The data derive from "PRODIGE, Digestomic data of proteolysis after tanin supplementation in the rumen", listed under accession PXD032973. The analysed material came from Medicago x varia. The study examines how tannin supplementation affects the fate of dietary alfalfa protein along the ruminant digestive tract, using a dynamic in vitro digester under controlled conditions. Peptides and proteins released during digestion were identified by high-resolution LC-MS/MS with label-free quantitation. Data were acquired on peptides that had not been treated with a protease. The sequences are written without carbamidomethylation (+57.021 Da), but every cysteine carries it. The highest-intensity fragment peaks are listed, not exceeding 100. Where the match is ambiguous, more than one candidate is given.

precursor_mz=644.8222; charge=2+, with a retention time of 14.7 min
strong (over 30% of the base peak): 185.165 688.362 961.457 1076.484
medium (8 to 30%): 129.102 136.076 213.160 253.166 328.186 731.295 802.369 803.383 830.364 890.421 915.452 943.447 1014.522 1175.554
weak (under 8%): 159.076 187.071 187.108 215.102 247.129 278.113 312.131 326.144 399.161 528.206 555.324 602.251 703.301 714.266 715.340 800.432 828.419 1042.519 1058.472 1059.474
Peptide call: IVDASDGREVID
How sure: 99%
Modified residues: none
Molecular formula: C53H89N15O22
Precursor mass error: -0.6 ppm
Cleavages seen: 8 of 11
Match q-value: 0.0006
Observed mass: 1287.630 Da
Stretches of unproven order: G7-E9, I11-D12
Annotated peaks:
159.076 int AS
185.165 a2
187.071 int DA
187.108 int VD-CO
213.160 b2
215.102 int VD
247.129 y2
328.186 b3
688.362 y6
803.383 y7
890.421 y8
915.452 a9
943.447 b9
961.457 y9
1014.522 a10
1042.519 b10
1058.472 y10-H2O
1059.474 y10-H2O iso1
1076.484 y10
1175.554 y11